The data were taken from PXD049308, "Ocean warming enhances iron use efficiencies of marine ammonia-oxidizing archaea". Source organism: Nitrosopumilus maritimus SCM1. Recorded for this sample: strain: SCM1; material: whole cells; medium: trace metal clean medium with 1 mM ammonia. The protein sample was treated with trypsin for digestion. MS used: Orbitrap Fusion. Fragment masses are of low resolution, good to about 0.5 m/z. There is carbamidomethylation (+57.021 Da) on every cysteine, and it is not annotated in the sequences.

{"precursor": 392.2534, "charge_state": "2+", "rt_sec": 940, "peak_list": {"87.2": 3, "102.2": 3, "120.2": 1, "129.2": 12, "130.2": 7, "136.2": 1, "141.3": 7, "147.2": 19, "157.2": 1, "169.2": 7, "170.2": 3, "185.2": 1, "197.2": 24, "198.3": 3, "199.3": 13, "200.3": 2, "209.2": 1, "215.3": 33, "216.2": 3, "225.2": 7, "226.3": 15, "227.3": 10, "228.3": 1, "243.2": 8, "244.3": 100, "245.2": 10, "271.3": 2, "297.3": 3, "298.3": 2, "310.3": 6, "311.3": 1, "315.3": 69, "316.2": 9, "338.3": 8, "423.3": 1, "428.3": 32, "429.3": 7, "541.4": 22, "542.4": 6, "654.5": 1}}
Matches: {"ELIIAPK": "98%"}
Modified residues: none | Theoretical neutral mass: 782.4902 Da | Intensity explained: 73% | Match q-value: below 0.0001 | Protein: 3-dehydroquinate synthase (aroB', A9A235) | Position in protein: 6-12 | Order not fixed by the main ion series: E1-L2
Peak identities: 244.3 = y2 | 315.3 = y3 | 215.3 = a2 | 428.3 = y4 | 541.4 = y5 | 147.2 = y1 | 226.3 = y2-18 | 129.2 = y1-18 | 243.2 = b2 | 338.3 = b3-18 | 429.3 = y4 M+1 | 225.2 = b2-18 | 542.4 = y5 M+1 | 297.3 = y3-18 | 102.2 = a1